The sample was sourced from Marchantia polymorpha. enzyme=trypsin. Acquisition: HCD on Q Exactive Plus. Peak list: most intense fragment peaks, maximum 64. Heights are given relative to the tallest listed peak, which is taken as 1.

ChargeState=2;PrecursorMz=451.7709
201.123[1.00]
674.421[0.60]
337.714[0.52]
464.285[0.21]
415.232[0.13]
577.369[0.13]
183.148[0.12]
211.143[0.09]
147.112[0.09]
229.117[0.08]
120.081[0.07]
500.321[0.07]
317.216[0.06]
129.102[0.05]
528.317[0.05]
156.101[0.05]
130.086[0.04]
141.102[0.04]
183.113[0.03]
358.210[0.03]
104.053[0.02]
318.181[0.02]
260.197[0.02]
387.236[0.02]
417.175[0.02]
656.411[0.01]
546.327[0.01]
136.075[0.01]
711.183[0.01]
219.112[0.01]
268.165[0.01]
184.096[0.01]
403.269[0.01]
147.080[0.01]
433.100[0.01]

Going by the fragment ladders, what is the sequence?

Precursor m/z 451.7709 at 2+ works out to 901.527 Da neutral mass.

y series | from C-terminus | start H2O + H+ (19.018):
y1 147.112: +128.094 = K
y2 260.197: +113.085 = L/I
y3 317.216: +57.019 = G
y4 464.285: +147.069 = F
y5 577.369: +113.084 = L/I
y6 674.421: +97.052 = P
Delta (MH+ - last y): 228.11 = a gap, perhaps D + L/I, or E + V

Combined: <228.11>PLFGLK. These steps give only the mass of each gap. Leu and Ile weigh the same, so both are written L.

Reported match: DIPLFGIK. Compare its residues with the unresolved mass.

Gap 228.11 -> DI (228.111)
Total: 901.527 Da calculated, 901.527 Da from the precursor.

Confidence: almost certain
What each peak is:
m/z 120.08: imm F
m/z 129.10: y1-18
m/z 130.09: y1-17
m/z 147.11: y1
m/z 183.15: IP-28 internal
m/z 201.12: a2
m/z 211.14: IP internal
m/z 229.12: b2
m/z 260.20: y2
m/z 317.22: y3
m/z 318.18: LFG internal
m/z 337.71: y6^2
m/z 358.21: PLF internal
m/z 415.23: PLFG internal
m/z 464.29: y4
m/z 528.32: PLFGI internal
m/z 577.37: y5
m/z 674.42: y6